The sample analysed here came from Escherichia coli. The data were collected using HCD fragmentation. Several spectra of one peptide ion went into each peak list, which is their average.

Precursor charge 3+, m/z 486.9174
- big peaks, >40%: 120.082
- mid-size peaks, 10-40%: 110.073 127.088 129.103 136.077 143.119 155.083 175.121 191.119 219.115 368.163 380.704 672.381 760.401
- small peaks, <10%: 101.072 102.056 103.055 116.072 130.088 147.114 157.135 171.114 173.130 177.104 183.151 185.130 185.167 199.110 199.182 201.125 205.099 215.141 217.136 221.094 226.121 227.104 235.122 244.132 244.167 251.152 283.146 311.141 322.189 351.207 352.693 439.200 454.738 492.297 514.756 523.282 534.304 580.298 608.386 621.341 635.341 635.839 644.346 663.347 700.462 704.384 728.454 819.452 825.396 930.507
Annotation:
| m/z | ion |
|---|---|
| 175.121 | y1 |
| 534.304 | y5 |
| 663.347 | y6 |
| 760.401 | y7 |
| 380.704 | y7^2 |
| 930.507 | y9 |
| 219.115 | b2 |
| 191.119 | a2 |
| 143.119 | int(GL-CO) |
| 171.114 | int(GL) |
| 199.110 | int(PE-CO) |
| 221.094 | int(YG) |
| 227.104 | int(PE) |
| 283.146 | int(FY-CO) |
| 311.141 | int(FY) |
| 368.163 | int(FYG) |
| 439.200 | int(AFYG) |
| 102.056 | immonium E |
| 120.082 | immonium F |
| 136.077 | immonium Y |
Interpretation: FAFYGLPESSGKR (prob. 0.99)
PTMs: none
Share of listed intensity explained: 57%
Organism: Escherichia coli
Residues whose order the peaks leave open: F1-A2, F3-Y4, G5-L6, S9-K12